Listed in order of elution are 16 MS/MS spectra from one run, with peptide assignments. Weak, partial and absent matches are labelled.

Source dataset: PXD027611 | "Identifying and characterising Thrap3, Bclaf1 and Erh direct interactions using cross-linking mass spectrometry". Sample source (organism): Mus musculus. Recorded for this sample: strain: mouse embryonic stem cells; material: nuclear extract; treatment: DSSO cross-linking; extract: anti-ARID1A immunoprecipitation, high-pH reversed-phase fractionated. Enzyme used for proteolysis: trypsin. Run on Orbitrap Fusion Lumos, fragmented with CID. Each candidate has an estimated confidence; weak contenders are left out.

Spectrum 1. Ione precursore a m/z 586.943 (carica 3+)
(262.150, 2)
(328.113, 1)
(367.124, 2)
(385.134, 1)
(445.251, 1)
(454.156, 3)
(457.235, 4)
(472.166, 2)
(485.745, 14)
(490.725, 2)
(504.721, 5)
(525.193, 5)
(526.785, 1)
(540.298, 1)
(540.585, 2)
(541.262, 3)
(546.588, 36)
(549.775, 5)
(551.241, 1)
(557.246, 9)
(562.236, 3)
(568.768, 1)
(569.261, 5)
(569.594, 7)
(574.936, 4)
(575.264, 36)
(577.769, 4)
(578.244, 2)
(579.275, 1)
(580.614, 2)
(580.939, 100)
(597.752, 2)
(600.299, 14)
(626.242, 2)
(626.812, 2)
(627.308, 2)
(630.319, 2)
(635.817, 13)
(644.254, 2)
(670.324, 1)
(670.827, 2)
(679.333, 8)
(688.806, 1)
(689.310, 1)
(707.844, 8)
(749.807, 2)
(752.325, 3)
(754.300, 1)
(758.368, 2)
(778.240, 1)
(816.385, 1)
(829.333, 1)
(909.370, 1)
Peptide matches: {"QN[Deamidated]TGSATQGPAYHGVNR": "almost certain, 98%"}
Cleavages seen: 9 of 16
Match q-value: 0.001
Protein's organism: Mus musculus
Fragment annotation:
| m/z | ion |
|---|---|
| 328.113 | b3-NH3+ |
| 385.134 | b4-NH3+ |
| 445.251 | y4+ |
| 457.235 | y8++ |
| 472.166 | b5-NH3+ |
| 485.745 | y9++ |
| 541.262 | y10-NH3++ |
| 549.775 | y10++ |
| 580.939 | p-H2O+++ |
| 600.299 | y11++ |
| 626.812 | y12-H2O++ |
| 627.308 | y12-NH3++ |
| 635.817 | y12++ |
| 644.254 | b7-NH3+ |
| 670.324 | y13-H2O++ |
| 670.827 | y13-NH3++ |
| 679.333 | y13++ |
| 707.844 | y14++ |
| 758.368 | y15++ |
| 829.333 | b9-NH3+ |

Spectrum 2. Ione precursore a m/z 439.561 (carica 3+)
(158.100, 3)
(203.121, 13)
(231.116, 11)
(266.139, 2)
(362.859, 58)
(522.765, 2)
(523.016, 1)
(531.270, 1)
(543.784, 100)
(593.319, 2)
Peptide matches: {"MVPLHAHPAGMR": "more likely than not, 80%"}
Fragment annotation:
| m/z | ion |
|---|---|
| 203.121 | a2+ |
| 231.116 | b2+ |
| 266.139 | y5++ |
| 362.859 | y10+++ |
| 531.270 | y5+ |
| 543.784 | y10++ |
| 593.319 | y11++ |

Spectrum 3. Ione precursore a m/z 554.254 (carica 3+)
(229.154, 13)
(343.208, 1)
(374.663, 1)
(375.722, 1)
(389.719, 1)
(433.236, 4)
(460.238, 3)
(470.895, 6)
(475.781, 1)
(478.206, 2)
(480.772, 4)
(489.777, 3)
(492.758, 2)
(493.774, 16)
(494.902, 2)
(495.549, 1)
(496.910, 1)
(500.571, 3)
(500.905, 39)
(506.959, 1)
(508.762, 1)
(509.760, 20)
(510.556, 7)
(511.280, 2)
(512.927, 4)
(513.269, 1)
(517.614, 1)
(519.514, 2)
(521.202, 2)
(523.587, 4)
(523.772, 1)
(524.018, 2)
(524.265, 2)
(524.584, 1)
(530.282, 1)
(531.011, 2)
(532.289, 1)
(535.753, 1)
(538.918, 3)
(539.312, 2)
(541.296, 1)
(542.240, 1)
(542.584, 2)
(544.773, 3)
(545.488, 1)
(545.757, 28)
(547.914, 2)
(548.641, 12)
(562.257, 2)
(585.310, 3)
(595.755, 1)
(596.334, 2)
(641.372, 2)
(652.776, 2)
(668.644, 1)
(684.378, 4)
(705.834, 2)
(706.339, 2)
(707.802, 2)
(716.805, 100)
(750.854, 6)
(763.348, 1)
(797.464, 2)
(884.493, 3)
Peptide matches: {"SHHAPMSPGSSGGGGQPL": "more likely than not, 65%"}
Fragment annotation:
| m/z | ion |
|---|---|
| 229.154 | y2+ |
| 374.663 | b7++ |
| 595.755 | b13++ |
| 652.776 | b15++ |
| 707.802 | b16-H2O++ |
| 716.805 | b16++ |

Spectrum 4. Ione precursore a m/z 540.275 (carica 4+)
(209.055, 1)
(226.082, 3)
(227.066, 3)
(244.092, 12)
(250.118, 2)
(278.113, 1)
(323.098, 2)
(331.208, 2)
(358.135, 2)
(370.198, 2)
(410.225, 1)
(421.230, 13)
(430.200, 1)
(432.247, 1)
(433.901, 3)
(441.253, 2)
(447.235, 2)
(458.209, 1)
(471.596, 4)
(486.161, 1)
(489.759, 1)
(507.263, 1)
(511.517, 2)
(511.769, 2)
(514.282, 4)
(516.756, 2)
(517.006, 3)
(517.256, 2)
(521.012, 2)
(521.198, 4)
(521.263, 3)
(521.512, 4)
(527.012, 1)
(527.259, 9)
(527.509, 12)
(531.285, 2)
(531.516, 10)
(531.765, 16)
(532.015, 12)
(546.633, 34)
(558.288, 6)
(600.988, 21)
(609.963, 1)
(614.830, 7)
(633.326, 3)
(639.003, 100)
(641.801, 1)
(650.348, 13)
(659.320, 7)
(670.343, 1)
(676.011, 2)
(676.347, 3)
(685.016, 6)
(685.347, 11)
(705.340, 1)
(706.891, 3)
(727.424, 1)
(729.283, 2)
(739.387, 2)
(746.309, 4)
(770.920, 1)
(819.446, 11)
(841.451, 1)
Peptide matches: {"DQNYPGAIAIHHPNVAEK[Formyl]R": "more likely than not, 80%"}
Fragment annotation:
| m/z | ion |
|---|---|
| 226.082 | b2-H2O+ |
| 227.066 | b2-NH3+ |
| 244.092 | b2+ |
| 250.118 | NY-CO internal |
| 278.113 | NY internal |
| 331.208 | y2+ |
| 358.135 | b3+ |
| 410.225 | y10+++ |
| 421.230 | y7++ |
| 433.901 | y11+++ |
| 471.596 | y12+++ |
| 489.759 | y8++ |
| 511.517 | y18++++ |
| 511.769 | y18++++ 13C |
| 514.282 | y14+++ |
| 521.198 | b4+ |
| 531.285 | y4+ |
| 546.633 | y15+++ |
| 558.288 | y9++ |
| 600.988 | y16+++ |
| 609.963 | b17+++ |
| 614.830 | y10++ |
| 639.003 | y17+++ |
| 650.348 | y11++ |
| 659.320 | b12++ |
| 706.891 | y12++ |
| 729.283 | b7-NH3+ |
| 746.309 | b7+ |
| 770.920 | y14++ |
| 819.446 | y15++ |
| 841.451 | y7+ |

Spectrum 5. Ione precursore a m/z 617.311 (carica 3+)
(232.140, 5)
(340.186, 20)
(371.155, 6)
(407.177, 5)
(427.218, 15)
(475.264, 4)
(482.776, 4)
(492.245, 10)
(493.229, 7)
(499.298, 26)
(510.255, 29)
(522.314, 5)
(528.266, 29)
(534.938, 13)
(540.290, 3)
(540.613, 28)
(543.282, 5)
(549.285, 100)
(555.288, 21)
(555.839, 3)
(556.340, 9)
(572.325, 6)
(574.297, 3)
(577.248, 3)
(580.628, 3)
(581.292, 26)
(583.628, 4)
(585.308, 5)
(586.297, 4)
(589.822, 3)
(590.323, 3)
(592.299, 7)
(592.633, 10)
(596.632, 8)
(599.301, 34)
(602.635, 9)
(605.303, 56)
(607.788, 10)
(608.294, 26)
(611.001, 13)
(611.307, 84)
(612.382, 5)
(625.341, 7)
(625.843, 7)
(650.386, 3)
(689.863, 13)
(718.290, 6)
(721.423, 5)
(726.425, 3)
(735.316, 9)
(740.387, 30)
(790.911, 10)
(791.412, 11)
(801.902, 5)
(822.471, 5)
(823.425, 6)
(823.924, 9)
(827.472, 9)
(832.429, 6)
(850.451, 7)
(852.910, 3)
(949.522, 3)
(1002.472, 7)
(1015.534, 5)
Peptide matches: {"GET[Dehydrated]TTEAVDAATAEKVFK": "more likely than not, 65%", "GE[Dehydrated]TTTEAVDAATAEKVFK": "less likely, 5%"}
Fragment annotation under the best match:
| m/z | ion |
|---|---|
| 371.155 | b4+ |
| 482.776 | y9++ |
| 540.290 | y10++ |
| 555.288 | y16+++ |
| 589.822 | y11++ |
| 590.323 | y11++ 13C |
| 611.307 | p-H2O+++ |
| 625.341 | y12++ |
| 625.843 | y12++ 13C |
| 650.386 | y5+ |
| 689.863 | y13++ |
| 721.423 | y6+ |
| 740.387 | y14++ |
| 790.911 | y15++ |
| 791.412 | y15++ 13C |
| 822.471 | y7+ |
| 823.425 | y16-H2O++ |
| 823.924 | y16-NH3++ |
| 832.429 | y16++ |

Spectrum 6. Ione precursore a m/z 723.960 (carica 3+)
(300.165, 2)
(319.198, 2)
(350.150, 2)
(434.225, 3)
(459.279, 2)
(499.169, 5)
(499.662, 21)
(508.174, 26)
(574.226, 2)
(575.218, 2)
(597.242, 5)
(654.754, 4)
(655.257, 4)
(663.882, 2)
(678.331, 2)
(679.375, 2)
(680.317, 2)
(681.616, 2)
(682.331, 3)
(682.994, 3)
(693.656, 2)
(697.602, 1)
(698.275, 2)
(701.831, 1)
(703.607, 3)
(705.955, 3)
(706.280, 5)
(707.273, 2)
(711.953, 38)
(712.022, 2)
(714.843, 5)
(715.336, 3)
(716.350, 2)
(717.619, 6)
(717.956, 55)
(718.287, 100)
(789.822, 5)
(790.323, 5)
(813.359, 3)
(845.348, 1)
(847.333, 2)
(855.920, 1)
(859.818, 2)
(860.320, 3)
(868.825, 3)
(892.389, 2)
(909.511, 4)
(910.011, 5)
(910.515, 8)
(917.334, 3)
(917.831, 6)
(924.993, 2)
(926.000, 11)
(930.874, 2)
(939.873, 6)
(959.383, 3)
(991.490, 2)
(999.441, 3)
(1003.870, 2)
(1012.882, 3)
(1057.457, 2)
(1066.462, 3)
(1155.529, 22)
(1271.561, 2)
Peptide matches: {"QYANDNGVDGVWTYDDATK and a calcium ion in place of two protons (+37.947 Da), position not fixed by the fragments": "highly likely, 90%"}
Protein's organism: Streptococcus sp.
Fragment annotation:
| m/z | ion |
|---|---|
| 319.198 | y3+ |
| 434.225 | y4+ |
| 574.226 | b5-H2O+ |
| 654.754 | y11++ |
| 655.257 | y11++ 13C |
| 706.280 | b6+ |
| 717.956 | p-H2O+++ |
| 718.287 | p-NH3+++ |
| 789.822 | y14++ |
| 790.323 | y14++ 13C |
| 813.359 | y7+ |
| 845.348 | b8-NH3+ |
| 847.333 | y15++ |
| 930.874 | y17-H2O++ |
| 939.873 | y17++ |
| 999.441 | y8+ |
| 1012.882 | y18-NH3++ |
| 1155.529 | y10+ |

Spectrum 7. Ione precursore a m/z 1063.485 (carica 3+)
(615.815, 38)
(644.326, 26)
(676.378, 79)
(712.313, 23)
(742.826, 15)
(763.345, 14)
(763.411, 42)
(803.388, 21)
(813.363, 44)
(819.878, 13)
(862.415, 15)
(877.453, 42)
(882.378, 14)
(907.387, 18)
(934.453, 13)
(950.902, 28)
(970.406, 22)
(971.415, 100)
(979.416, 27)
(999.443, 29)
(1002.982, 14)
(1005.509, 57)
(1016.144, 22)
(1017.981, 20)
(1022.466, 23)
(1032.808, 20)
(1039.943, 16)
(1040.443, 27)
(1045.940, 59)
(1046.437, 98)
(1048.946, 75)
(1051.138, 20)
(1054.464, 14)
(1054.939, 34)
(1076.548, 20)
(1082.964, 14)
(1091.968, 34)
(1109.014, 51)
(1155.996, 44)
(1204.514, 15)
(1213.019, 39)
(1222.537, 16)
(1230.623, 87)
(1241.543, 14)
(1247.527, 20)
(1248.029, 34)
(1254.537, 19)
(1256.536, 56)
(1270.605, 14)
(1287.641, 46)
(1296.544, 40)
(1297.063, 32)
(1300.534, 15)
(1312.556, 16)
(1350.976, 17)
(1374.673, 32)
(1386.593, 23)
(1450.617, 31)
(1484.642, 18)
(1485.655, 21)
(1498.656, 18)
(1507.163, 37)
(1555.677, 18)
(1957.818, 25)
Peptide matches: {"NNAGERDDVPADMVAEESGPGAQNSPYQLR isolated at M+1": "almost certain, 99%"}
Cleavages seen: 15 of 29
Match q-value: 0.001
Protein's organism: Mus musculus
Fragment annotation:
| m/z | ion |
|---|---|
| 615.815 | y11++ |
| 644.326 | y12++ |
| 676.378 | y5+ |
| 742.826 | b14++ |
| 763.411 | y6+ |
| 877.453 | y7+ |
| 907.387 | b17++ |
| 950.902 | b18++ |
| 970.406 | b19-H2O++ |
| 971.415 | b9+ |
| 979.416 | b19++ |
| 1005.509 | y8+ |
| 1076.548 | y9+ |
| 1082.964 | b22-H2O++ |
| 1091.968 | b22++ |
| 1109.014 | y21++ |
| 1155.996 | b23++ |
| 1204.514 | b24-NH3++ |
| 1213.019 | b24++ |
| 1230.623 | y11+ |
| 1247.527 | b25-H2O++ |
| 1248.029 | b25-NH3++ |
| 1254.537 | b12+ |
| 1256.536 | b25++ |
| 1287.641 | y12+ |
| 1296.544 | b26-NH3++ |
| 1374.673 | y13+ |
| 1386.593 | b27++ |
| 1450.617 | b28++ |
| 1484.642 | b14+ |
| 1485.655 | b14+ 13C |
| 1498.656 | b29-NH3++ |
| 1507.163 | b29++ |
| 1555.677 | b15+ |
| 1957.818 | b19+ |

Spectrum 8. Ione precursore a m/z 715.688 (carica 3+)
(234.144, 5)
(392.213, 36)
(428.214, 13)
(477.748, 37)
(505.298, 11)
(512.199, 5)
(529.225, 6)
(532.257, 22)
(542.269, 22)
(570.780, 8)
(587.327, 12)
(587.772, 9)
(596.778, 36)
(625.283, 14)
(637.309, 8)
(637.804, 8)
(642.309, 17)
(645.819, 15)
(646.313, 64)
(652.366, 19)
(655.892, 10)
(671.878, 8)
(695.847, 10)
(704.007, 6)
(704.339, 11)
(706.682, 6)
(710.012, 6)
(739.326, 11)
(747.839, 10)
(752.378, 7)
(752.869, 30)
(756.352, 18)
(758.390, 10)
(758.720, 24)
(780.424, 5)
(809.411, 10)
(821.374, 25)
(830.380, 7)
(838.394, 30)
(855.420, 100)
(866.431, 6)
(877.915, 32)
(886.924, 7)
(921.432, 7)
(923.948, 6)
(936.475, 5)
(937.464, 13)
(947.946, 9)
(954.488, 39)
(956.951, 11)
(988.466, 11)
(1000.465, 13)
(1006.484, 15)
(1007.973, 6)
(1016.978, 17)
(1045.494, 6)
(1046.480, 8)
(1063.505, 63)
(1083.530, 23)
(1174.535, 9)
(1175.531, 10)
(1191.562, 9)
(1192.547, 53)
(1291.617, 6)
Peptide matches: unassigned

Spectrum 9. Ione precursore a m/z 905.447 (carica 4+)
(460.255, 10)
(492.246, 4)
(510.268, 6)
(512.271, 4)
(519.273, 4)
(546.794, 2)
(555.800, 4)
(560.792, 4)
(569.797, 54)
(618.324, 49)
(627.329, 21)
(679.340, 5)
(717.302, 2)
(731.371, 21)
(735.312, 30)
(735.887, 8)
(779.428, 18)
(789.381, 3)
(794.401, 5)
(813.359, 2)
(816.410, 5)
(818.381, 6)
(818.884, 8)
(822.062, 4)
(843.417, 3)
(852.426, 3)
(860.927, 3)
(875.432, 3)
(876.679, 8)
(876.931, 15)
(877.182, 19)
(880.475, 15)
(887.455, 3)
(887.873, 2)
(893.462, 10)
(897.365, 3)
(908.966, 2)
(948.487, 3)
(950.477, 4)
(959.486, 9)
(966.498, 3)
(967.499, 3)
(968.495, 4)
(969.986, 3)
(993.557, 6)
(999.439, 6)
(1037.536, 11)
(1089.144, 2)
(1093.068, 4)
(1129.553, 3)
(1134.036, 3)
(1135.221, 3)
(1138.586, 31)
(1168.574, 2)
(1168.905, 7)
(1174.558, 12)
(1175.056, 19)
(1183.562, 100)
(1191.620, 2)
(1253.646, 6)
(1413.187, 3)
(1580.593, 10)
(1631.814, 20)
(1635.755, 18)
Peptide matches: {"TAPNGMYPPPPQQQQPPPPADGVPPPPAPGPPASATP": "about even, 60%"}
Fragment annotation:
| m/z | ion |
|---|---|
| 679.340 | y8-H2O+ |
| 717.302 | b7-H2O+ |
| 735.312 | b7+ |
| 794.401 | y9+ |
| 1138.586 | y13-H2O+ |
| 1253.646 | y14+ |
| 1635.755 | b15+ |

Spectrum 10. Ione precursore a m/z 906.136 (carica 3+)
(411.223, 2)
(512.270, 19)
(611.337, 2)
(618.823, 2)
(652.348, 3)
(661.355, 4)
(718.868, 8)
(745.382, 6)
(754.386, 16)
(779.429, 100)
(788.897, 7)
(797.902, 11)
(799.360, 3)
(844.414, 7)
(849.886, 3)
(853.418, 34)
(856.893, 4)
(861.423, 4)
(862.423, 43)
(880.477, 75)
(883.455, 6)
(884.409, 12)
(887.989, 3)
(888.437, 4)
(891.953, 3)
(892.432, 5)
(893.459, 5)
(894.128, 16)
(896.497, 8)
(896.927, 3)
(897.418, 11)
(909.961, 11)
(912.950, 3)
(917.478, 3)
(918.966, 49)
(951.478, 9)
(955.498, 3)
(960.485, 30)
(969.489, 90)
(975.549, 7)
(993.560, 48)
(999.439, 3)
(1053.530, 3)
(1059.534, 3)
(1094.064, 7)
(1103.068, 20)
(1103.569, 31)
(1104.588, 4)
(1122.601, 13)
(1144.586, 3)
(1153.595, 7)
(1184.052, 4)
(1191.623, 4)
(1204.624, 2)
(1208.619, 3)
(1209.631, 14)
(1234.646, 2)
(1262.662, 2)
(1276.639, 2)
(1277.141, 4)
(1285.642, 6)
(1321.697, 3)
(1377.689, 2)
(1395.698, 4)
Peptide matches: {"TFTVTEKPEVIDAYELTPAVTTYK": "about even, 40%"}
Fragment annotation:
| m/z | ion |
|---|---|
| 411.223 | y3+ |
| 512.270 | y4+ |
| 611.337 | y5+ |
| 779.429 | y7+ |
| 788.897 | b14-H2O++ |
| 797.902 | b14++ |
| 853.418 | b15-H2O++ |
| 862.423 | b15++ |
| 880.477 | y8+ |
| 909.961 | b16-H2O++ |
| 918.966 | b16++ |
| 955.498 | y17++ |
| 960.485 | b17-H2O++ |
| 969.489 | b17++ |
| 975.549 | y9-H2O+ |
| 993.560 | y9+ |
| 1053.530 | b19++ |
| 1094.064 | b20-H2O++ |
| 1103.068 | b20++ |
| 1103.569 | b20++ 13C |
| 1104.588 | y10-H2O+ |
| 1122.601 | y10+ |
| 1144.586 | b21-H2O++ |
| 1153.595 | b21++ |
| 1234.646 | y22++ |
| 1276.639 | b23-H2O++ |
| 1277.141 | b23-NH3++ |

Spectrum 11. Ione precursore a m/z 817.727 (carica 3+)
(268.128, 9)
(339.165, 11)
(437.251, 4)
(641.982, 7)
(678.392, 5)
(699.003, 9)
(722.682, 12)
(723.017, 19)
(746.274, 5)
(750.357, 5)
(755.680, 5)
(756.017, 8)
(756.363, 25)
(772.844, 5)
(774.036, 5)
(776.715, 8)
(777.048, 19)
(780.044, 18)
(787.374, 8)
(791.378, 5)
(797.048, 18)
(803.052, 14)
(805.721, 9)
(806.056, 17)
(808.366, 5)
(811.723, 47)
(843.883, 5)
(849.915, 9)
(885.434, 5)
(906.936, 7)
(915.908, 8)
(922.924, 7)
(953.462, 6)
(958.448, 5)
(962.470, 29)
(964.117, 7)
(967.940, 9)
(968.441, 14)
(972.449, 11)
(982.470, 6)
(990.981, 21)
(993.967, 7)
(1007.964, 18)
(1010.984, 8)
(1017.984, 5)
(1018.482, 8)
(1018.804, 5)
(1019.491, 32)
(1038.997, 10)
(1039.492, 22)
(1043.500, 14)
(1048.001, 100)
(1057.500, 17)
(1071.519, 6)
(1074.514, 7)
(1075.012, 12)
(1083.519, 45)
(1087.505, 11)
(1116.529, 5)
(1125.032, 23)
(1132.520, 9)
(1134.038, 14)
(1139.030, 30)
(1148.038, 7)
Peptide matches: {"AATAGGGPGAAAGAVGAGGAAAAS[Phospho]GLAVYR": "about even, 50%", "AAT[Phospho]AGGGPGAAAGAVGAGGAAAASGLAVYR": "less likely, 5%"}
Fragment annotation under the best match:
| m/z | ion |
|---|---|
| 437.251 | y3+ |
| 678.392 | y6+ |
| 791.378 | y18-NH3++ |
| 811.723 | p-H2O+++ |

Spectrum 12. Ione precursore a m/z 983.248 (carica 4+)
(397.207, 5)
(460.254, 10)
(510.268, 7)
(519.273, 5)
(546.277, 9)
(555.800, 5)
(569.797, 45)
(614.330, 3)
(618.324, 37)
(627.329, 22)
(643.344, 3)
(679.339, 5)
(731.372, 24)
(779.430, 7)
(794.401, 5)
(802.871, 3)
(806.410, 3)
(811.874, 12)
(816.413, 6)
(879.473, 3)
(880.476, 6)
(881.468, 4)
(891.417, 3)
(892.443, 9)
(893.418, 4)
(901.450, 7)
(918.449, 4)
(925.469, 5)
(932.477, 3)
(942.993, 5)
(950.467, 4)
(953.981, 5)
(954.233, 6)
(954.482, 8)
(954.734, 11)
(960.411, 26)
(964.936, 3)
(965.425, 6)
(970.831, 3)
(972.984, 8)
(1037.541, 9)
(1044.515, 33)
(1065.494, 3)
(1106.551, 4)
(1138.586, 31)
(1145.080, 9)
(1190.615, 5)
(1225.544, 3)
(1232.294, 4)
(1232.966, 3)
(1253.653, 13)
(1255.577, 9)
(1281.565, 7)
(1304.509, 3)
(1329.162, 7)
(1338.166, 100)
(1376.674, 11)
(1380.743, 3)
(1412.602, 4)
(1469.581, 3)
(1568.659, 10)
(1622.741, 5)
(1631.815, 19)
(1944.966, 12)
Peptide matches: {"VPLTAPNGMYPPPPQQQQPPPPADGVPPPPAPGPPASATP isolated at M+2": "about even, 60%"}
Fragment annotation:
| m/z | ion |
|---|---|
| 679.339 | y8-H2O+ |
| 794.401 | y9+ |
| 881.468 | b9+ |
| 1044.515 | b10+ |
| 1138.586 | y13-H2O+ |
| 1253.653 | y14+ |
| 1944.966 | b18+ |

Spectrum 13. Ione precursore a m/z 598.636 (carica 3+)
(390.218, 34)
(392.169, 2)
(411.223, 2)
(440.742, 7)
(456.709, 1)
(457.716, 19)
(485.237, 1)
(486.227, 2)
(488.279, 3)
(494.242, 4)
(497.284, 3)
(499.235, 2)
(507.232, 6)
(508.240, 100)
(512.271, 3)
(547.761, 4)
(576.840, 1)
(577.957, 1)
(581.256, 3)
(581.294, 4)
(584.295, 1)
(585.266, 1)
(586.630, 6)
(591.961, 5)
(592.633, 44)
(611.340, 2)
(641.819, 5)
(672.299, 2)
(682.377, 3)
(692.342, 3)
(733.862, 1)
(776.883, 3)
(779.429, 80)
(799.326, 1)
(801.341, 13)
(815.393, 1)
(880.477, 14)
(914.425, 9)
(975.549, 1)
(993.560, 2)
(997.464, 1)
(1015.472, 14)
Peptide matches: unknown

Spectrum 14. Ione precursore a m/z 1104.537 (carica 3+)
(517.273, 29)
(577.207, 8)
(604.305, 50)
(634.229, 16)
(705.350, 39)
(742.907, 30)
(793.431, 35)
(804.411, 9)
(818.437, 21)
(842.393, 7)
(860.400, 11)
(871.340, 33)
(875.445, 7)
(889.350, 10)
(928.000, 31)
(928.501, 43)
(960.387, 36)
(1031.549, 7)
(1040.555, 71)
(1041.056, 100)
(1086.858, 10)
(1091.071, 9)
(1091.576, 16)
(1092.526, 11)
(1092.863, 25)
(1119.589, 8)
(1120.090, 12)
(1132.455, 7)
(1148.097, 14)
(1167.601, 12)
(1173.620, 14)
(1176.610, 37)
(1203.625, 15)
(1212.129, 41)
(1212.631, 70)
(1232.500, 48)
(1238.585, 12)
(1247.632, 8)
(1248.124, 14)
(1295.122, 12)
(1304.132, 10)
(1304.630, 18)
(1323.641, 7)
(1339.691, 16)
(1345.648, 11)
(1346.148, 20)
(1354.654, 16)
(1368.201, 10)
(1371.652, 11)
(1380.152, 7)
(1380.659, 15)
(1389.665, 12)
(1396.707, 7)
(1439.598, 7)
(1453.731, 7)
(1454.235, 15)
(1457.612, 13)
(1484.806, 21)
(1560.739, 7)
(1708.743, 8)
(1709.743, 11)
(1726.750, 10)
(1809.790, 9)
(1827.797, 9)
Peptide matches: unknown

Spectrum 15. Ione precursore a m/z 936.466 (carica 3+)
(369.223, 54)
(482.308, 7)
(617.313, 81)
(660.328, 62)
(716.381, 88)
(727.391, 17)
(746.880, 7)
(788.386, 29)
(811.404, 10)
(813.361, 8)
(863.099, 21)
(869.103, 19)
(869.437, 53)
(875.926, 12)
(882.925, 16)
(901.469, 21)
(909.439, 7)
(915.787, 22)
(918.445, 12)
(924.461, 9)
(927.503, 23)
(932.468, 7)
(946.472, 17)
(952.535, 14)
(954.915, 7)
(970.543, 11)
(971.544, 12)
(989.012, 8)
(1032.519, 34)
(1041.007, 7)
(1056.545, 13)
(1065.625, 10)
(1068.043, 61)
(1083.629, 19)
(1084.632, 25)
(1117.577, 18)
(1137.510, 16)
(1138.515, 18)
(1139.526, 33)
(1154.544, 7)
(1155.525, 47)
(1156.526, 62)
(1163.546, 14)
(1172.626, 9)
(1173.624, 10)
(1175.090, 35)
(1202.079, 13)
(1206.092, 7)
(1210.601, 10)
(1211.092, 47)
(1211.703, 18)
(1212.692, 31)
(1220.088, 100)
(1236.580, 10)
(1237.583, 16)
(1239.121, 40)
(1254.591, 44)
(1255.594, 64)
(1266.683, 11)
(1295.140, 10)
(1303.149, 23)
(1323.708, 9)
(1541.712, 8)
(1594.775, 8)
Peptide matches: {"TTQQDVASLLEEFGPIESINMIPPR plus a sodium ion in place of a proton (+21.982 Da), site not determined": "highly likely, 90%"}
Protein's organism: Mus musculus
Fragment annotation:
| m/z | ion |
|---|---|
| 369.223 | y3+ |
| 482.308 | y4+ |
| 727.391 | y6+ |
| 811.404 | y14++ |
| 869.103 | y23+++ |
| 869.437 | y23+++ 13C |
| 875.926 | y15++ |
| 927.503 | y8+ |
| 932.468 | y16++ |
| 989.012 | y17++ |
| 1032.519 | y18++ |
| 1056.545 | y9+ |
| 1068.043 | y19++ |
| 1117.577 | y20++ |
| 1175.090 | y21++ |
| 1239.121 | y22++ |
| 1266.683 | y11+ |
| 1303.149 | y23++ |
| 1323.708 | y12+ |
| 1541.712 | b14+ |

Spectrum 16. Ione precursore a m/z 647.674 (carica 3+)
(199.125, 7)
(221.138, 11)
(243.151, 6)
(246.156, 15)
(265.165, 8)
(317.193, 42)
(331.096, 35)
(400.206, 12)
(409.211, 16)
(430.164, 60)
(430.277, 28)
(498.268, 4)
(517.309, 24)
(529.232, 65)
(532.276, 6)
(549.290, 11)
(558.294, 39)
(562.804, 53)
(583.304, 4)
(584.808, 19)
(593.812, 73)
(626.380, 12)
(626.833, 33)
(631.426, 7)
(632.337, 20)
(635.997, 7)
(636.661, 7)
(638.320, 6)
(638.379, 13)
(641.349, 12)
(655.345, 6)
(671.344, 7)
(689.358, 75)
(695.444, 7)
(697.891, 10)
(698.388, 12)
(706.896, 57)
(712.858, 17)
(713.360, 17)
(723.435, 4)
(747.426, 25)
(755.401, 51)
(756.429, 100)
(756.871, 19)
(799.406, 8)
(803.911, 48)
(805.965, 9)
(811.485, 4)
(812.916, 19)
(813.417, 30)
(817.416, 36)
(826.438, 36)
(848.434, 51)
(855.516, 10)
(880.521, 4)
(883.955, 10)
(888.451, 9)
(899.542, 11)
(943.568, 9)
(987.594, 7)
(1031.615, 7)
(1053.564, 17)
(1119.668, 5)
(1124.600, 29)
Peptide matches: no confident match